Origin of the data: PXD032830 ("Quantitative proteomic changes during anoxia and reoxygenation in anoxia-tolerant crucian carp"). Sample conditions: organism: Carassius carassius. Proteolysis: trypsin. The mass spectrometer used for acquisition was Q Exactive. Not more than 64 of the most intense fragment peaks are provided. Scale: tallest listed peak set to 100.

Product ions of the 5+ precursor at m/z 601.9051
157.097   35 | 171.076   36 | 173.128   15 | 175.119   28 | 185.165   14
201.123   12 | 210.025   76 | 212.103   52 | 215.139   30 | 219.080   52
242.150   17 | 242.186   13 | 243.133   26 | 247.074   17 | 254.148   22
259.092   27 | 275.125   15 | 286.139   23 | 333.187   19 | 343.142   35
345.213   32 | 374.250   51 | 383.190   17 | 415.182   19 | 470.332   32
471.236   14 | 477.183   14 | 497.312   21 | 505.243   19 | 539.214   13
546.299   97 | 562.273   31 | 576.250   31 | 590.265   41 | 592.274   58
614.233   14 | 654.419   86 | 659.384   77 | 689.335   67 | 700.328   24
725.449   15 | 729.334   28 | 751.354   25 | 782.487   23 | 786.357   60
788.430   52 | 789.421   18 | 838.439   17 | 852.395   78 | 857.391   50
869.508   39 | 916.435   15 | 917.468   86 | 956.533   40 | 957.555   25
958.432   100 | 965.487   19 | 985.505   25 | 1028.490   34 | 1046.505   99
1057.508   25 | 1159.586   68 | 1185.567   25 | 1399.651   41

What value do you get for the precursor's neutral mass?
First m/z − 1.00728, then × 5: 3004.489 Da.

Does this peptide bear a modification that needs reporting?
Yes. The peptide carries the following: carbamidomethylation on C24.

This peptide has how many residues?
The peptide is 27 residues long.

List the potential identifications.
* LSDHHVYLEGTLLKPNMVTAGHSC[Carbamidomethyl]PTK | 0.99

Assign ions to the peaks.
173.128 = a2, 201.123 = b2, 343.142 = internal-PNM, 345.213 = y3, 471.236 = internal-KPNM, 477.183 = internal-SDHH, 505.243 = y4, 562.273 = a5, 590.265 = b5, 592.274 = y5, 689.335 = b6, 700.328 = y13++, 729.334 = y6, 786.357 = y7, 852.395 = b7, 857.391 = y8, 958.432 = y9, 965.487 = b8, 1057.508 = y10, 1399.651 = y13

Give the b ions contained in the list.
b2, b5, b6, b7 and b8.